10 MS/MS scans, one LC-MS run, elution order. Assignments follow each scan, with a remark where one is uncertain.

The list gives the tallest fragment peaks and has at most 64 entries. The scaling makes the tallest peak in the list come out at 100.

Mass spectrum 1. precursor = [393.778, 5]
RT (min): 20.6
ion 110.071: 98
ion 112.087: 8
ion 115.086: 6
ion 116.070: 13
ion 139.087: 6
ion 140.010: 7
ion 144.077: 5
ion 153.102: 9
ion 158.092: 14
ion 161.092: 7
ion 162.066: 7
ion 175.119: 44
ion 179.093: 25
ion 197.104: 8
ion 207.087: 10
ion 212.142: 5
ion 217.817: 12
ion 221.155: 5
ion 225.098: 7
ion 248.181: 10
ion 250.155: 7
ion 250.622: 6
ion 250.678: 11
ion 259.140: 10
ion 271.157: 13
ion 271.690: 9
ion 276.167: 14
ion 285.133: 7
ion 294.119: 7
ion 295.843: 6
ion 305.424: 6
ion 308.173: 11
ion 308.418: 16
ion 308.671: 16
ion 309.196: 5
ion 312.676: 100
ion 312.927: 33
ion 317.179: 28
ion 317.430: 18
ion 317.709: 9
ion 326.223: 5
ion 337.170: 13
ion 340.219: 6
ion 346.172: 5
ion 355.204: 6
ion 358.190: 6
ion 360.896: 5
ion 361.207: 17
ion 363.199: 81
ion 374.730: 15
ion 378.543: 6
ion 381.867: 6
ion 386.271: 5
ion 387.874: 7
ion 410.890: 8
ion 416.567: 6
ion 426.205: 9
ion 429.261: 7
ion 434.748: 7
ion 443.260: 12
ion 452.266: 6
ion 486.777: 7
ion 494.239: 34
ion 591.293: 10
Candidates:
1. (tmt)-RRHS(ph)HSHS(ph)PMSTR (90%)
Formula: C70[13C]4H124N29[15N]O27P2S; Calculated monoisotopic mass: 1963.8553 Da
Peak identities: 110.07 immonium H, 363.20 y3, 175.12 y1, 494.24 y4, 374.73 b4-H3PO4^2+, 158.09 y1-NH3, 276.17 y2, 443.26 b5-H3PO4^2+, 259.14 y2-NH3, 591.29 y5, 271.69 b2^2+, 112.09 immonium R-NH3, 486.78 b6-H3PO4^2+, 340.22 b3^2+, 346.17 y3-NH3, 386.27 b1

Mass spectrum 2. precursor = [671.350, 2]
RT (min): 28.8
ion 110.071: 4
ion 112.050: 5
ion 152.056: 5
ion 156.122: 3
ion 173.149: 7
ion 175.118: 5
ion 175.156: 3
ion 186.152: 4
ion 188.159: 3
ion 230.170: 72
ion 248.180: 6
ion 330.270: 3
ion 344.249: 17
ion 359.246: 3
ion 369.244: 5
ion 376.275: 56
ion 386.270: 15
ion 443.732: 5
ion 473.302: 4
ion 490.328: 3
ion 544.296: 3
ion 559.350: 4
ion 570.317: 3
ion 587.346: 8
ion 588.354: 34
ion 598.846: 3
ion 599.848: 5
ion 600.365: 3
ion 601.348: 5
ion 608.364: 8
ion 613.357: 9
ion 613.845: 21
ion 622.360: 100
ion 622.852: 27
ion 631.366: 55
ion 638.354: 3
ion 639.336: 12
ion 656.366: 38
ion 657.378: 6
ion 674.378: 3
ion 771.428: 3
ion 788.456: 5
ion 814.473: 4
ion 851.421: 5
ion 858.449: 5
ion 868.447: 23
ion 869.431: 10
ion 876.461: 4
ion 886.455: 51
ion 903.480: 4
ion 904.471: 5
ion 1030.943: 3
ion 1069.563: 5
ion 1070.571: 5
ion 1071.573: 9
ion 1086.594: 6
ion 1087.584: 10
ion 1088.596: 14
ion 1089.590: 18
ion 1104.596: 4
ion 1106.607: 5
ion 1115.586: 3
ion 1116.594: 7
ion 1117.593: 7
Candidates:
1. (tmt)-RSNS(ph)PDK(tmt) (99%)
Formula: C47[13C]8H95N14[15N]2O20P; Calculated monoisotopic mass: 1340.6855 Da
Peak identities: 622.36 precursor-H3PO4^2+, 230.17 intact tag, 376.28 y1, 656.37 b4-H3PO4, 588.35 y3, 868.45 b6-H3PO4, 386.27 b1, 587.35 b3, 657.38 y4-H3PO4, 858.45 y6-H3PO4, 473.30 b2, 559.35 a3, 570.32 b3-NH3, 359.25 y1-NH3

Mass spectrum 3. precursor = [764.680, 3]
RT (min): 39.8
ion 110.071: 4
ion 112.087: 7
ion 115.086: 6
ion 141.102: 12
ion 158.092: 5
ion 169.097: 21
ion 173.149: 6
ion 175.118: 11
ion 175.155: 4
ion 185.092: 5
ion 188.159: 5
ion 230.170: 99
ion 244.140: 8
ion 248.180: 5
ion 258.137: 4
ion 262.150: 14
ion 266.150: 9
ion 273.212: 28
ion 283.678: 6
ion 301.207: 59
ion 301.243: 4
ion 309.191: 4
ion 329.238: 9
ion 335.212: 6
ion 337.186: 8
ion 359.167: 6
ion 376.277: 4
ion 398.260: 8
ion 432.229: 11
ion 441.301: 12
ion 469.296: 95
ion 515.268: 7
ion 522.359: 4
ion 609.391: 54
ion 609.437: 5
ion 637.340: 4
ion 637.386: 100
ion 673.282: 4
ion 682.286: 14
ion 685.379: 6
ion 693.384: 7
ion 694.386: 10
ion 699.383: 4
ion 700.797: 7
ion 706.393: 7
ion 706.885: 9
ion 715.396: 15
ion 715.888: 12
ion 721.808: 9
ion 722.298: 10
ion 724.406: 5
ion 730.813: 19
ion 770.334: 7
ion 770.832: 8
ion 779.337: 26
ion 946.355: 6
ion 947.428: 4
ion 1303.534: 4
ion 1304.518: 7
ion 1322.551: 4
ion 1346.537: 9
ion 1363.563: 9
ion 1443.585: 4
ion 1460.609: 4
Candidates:
1. (tmt)-APAPAPPPSGSTSC(cam)GDRDS(ph)R (85%)
Formula: C87[13C]4H148N28[15N]O36PS; Calculated monoisotopic mass: 2291.0205 Da
Peak identities: 637.39 b5, 230.17 intact tag, 469.30 b3, 301.21 b1, 609.39 a5, 273.21 a1, 779.34 y15-H3PO4^2+, 169.10 internal-PA, 730.81 y14-H3PO4^2+, 682.29 y13-H3PO4^2+, 441.30 a3, 141.10 internal-PA-CO, 175.12 y1, 266.15 internal-PAP, 1363.56 y13-H3PO4, 244.14 y2-H3PO4, 398.26 b2, 337.19 internal-PAPA, 515.27 y4-H3PO4, 112.09 immonium R-NH3, 359.17 y3-H3PO4, 158.09 y1-NH3, 185.09 internal-PS, 258.14 y4-H3PO4^2+, 947.43 y19-H3PO4^2+, 1460.61 y14-H3PO4

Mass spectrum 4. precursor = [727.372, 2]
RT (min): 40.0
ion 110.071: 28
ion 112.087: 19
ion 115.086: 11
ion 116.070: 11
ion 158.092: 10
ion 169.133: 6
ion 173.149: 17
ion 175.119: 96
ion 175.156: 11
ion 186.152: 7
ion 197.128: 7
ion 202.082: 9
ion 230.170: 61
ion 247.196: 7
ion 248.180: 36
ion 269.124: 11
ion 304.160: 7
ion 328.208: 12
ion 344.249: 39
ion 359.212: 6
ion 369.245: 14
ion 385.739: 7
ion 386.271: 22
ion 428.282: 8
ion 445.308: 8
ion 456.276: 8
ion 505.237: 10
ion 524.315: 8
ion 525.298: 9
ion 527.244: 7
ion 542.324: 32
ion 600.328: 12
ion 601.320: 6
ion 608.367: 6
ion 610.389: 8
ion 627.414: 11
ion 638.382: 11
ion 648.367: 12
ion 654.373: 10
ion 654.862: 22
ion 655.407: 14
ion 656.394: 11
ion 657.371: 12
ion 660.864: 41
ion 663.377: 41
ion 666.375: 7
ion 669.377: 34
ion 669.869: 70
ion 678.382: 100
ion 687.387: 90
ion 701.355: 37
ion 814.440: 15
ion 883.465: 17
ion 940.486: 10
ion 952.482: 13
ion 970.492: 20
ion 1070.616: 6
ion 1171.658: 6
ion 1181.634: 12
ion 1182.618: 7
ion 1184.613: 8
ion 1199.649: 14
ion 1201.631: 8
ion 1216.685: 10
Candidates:
1. (tmt)-RSS(ph)LPVSNER (98%)
Formula: C54[13C]4H102N18[15N]O22P; Calculated monoisotopic mass: 1452.7289 Da
Peak identities: 678.38 precursor-H3PO4^2+, 175.12 y1, 230.17 intact tag, 701.36 y6, 542.32 b3-H3PO4, 386.27 b1, 970.49 y9-H3PO4, 112.09 immonium R-NH3, 883.47 y8-H3PO4, 814.44 y7, 655.41 b4-H3PO4, 158.09 y1-NH3, 505.24 y4, 456.28 b2-NH3, 445.31 a2, 527.24 internal-PVSNE, 304.16 y2

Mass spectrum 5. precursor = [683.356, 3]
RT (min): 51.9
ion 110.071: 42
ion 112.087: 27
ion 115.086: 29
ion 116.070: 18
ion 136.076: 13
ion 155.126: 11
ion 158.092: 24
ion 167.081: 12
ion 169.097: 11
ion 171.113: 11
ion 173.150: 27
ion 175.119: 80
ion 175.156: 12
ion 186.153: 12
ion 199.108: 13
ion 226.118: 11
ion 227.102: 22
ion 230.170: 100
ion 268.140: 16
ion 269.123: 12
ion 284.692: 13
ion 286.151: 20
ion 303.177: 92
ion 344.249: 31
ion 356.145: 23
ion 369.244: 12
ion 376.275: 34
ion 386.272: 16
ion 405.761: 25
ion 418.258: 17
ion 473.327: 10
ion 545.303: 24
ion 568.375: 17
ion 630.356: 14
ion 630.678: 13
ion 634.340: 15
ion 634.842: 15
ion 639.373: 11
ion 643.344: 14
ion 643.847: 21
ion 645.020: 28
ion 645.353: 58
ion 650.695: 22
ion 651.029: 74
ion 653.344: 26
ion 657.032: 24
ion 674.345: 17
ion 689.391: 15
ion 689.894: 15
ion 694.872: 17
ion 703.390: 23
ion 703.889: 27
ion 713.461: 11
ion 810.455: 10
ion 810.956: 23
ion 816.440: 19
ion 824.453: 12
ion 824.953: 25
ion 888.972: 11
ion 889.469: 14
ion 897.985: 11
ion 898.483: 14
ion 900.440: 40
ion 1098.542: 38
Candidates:
1. (tmt)-RLS(ph)QRPTPEELEQR (98%)
Formula: C80[13C]4H144N26[15N]O30P; Calculated monoisotopic mass: 2047.0415 Da
Peak identities: 230.17 intact tag, 303.18 y2, 175.12 y1, 900.44 y7, 1098.54 y9, 703.89 b10-H3PO4^2+ isotope, 112.09 immonium R-NH3, 158.09 y1-NH3, 545.30 y4, 356.15 internal-PEE, 703.39 b10-H3PO4^2+, 650.70 precursor-H3PO4^3+, 286.15 y2-NH3, 674.35 y5, 568.38 b3-H3PO4, 386.27 b1, 284.69 b3-H3PO4^2+, 824.45 b12-H3PO4^2+

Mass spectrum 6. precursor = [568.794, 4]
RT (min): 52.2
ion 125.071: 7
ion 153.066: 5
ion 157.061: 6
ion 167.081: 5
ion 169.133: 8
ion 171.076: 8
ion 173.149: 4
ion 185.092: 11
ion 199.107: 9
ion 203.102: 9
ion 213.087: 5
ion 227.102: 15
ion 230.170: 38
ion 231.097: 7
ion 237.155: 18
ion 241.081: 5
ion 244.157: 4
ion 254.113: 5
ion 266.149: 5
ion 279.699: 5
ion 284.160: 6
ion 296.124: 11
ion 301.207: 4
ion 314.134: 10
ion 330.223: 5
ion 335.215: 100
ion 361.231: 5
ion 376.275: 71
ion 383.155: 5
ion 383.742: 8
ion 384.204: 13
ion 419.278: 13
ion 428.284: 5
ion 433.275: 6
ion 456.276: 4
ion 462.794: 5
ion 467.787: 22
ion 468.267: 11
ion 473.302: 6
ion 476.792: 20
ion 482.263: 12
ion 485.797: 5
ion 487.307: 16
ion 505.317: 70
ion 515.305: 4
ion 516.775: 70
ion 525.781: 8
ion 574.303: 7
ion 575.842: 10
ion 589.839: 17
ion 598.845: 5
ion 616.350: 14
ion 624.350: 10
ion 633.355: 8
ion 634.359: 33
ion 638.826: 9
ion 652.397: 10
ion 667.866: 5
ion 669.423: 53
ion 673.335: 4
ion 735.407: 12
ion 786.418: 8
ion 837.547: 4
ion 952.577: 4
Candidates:
1. (tmt)-SRLT(ph)PVSPESSSTEEK(tmt) (99%)
Formula: C87[13C]8H161N22[15N]2O37P; Calculated monoisotopic mass: 2271.1401 Da
Peak identities: 335.22 b4-H3PO4^2+, 376.28 y1, 505.32 y2, 516.78 b7-H2O^2+, 669.42 b4-H3PO4, 230.17 intact tag, 634.36 y3, 476.79 b7-H3PO4^2+, 237.16 b2^2+, 589.84 b9-H3PO4^2+, 487.31 y2-H2O, 227.10 internal-PE, 616.35 y3-H2O, 384.20 b4^2+, 482.26 b6^2+, 735.41 y4, 185.09 internal-SP, 296.12 internal-SPE-H2O, 314.13 internal-SPE, 199.11 internal-PE-CO, 638.83 b9^2+, 203.10 internal-TE-CO, 525.78 b7^2+, 383.74 b5-H3PO4^2+, 633.36 b10-H3PO4^2+, 231.10 internal-TE, 574.30 b8^2+, 473.30 b2, 284.16 internal-PVS, 433.28 b6-H3PO4^2+, 213.09 internal-TE-H2O, 167.08 internal-SP-H2O, 266.15 internal-PVS-H2O, 952.58 b7-H3PO4, 673.34 b10-H2O^2+, 456.28 b2-NH3, 244.16 y2-H2O^2+

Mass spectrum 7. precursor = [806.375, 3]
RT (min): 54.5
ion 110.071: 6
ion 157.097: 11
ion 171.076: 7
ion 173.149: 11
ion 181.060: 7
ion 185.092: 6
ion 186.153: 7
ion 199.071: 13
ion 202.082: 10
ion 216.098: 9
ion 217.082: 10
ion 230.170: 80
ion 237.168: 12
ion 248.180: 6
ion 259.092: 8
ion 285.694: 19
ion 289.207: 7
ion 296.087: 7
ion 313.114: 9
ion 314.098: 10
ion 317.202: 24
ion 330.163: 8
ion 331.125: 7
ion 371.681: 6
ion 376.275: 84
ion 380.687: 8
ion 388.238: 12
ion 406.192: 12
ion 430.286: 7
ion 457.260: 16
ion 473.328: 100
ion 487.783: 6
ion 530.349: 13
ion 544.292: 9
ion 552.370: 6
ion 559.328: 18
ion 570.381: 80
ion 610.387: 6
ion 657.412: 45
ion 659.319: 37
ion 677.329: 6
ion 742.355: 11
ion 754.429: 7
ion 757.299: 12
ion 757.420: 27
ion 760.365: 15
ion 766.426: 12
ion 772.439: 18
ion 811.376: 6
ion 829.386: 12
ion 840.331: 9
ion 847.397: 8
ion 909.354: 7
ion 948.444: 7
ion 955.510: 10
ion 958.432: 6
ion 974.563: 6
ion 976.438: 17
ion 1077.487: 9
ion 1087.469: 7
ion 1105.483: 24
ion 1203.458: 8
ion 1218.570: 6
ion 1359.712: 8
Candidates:
1. (tmt)-SAS(ph)SDTSEELNSQDSPPK(tmt) (75%)
2. (tmt)-SASS(ph)DTSEELNSQDSPPK(tmt) (20%)
Localization is not certain.
Peak identities (best match): 473.33 y2, 376.28 y1, 570.38 y3, 230.17 intact tag, 657.41 y4, 659.32 b5-H3PO4, 1105.48 b9-H3PO4, 317.20 b1, 285.69 y3^2+, 772.44 y5, 976.44 b8-H3PO4, 457.26 b3-H3PO4, 760.37 b6-H3PO4, 199.07 internal-DT-H2O, 388.24 b2, 757.30 b5, 237.17 y2^2+, 157.10 internal-SP-CO, 217.08 internal-DT, 202.08 internal-NS, 544.29 b4-H3PO4, 840.33 b6-H2O, 313.11 internal-SQD-H2O, 216.10 internal-SQ, 259.09 internal-EE, 847.40 b7-H3PO4, 1203.46 b9, 331.13 internal-SQD, 754.43 y5-H2O, 289.21 a1, 1218.57 b10-H3PO4, 185.09 internal-SP, 552.37 y3-H2O

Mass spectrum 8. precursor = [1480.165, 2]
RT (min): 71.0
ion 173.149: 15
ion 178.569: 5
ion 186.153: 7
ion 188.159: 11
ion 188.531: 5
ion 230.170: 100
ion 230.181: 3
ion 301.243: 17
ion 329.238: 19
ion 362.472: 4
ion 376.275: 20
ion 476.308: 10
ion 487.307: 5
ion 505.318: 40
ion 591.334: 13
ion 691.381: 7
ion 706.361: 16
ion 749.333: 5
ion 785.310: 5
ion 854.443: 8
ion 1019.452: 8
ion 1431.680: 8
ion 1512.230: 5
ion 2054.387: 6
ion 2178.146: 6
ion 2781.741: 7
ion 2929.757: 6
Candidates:
1. (tmt)-VFDDES(ph)DEK(tmt)EDEEYADEK(tmt) (99%)
Formula: C115[13C]12H191N23[15N]3O52P; Calculated monoisotopic mass: 2958.3152 Da
Peak identities: 230.17 intact tag, 505.32 y2, 376.28 y1, 329.24 b1, 301.24 a1, 706.36 b4, 591.33 b3, 476.31 b2, 1019.45 b7-H3PO4, 854.44 y5, 691.38 y4, 487.31 y2-H2O

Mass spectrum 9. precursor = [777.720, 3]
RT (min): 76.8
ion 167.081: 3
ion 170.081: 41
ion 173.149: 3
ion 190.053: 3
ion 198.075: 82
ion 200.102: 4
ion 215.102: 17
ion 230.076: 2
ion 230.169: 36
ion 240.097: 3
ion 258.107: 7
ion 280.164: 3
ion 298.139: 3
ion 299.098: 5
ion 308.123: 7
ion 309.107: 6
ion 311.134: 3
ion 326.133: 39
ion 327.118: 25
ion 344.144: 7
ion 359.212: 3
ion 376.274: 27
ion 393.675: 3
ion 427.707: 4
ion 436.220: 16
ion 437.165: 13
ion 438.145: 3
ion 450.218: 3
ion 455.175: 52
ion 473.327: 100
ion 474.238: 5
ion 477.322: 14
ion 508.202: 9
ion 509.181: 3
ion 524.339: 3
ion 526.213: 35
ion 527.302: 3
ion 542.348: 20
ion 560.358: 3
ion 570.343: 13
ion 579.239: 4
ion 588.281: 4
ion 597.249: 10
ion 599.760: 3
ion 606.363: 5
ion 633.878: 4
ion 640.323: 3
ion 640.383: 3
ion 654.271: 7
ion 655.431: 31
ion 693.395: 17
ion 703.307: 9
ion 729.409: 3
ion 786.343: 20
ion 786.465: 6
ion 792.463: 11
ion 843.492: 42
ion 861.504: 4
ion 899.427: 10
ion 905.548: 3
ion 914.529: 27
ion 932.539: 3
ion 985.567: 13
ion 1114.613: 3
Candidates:
1. (tmt)-EDNDT(ph)INDSLIVSETK(tmt) (90%)
Formula: C89[13C]8H162N21[15N]2O40P; Calculated monoisotopic mass: 2330.1296 Da
Peak identities: 230.17 intact tag, 376.27 y1, 786.34 b5-H3PO4, 693.40 y4, 477.32 y2, 792.46 y5, 899.43 b6-H3PO4, 703.31 b4, 474.24 b2, 606.36 y3, 588.28 b3, 359.21 b1, 905.55 y6

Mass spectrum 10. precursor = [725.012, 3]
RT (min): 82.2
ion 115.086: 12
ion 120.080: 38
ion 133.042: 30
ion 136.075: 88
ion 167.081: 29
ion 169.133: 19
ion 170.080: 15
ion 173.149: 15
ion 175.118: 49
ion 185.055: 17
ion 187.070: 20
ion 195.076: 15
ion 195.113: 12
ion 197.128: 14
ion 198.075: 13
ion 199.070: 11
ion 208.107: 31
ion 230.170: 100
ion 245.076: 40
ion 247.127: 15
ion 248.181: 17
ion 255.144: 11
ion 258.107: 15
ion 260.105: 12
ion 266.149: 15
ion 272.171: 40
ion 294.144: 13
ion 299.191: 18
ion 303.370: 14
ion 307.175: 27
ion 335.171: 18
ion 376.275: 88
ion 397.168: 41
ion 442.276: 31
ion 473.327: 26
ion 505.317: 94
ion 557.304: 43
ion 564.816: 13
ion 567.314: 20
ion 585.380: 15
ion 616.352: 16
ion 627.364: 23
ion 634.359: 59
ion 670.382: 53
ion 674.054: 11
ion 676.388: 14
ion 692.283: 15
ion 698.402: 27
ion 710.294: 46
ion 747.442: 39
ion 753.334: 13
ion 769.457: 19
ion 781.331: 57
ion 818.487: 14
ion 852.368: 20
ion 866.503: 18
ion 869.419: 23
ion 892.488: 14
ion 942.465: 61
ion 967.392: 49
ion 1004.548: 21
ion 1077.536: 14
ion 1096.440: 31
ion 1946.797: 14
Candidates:
1. (tmt)-S(ph)PSEAADEVC(cam)ALEEK(tmt) (99%)
Formula: C82[13C]8H148N19[15N]2O36PS; Calculated monoisotopic mass: 2172.0063 Da
Peak identities: 230.17 intact tag, 505.32 y2, 376.28 y1, 634.36 y3, 781.33 b5, 967.39 b7, 710.29 b4, 397.17 b1, 747.44 y4, 1096.44 b8, 133.04 immonium C(cam), 869.42 b7-H3PO4, 852.37 b6, 616.35 y3-H2O, 258.11 internal-AAD, 692.28 b4-H2O, 818.49 y5, 753.33 a5

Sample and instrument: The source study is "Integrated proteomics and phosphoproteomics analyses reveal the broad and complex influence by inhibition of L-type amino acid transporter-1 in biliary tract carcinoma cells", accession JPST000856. Taxon: Homo sapiens. Cells treated with JPH203 for 1 day; proteins digested, TMT-labelled, phosphopeptides enriched by immobilized metal affinity chromatography (IMAC) or whole proteome analysed; fractionated; LC-MS/MS on Q Exactive with MS2-based TMT quantitation. The sample: strain: HuCCT1; material: biliary tract cancer cells; extract: IMAC phosphopeptide enrichment. For digestion, trypsin was used. Data were collected on Q Exactive.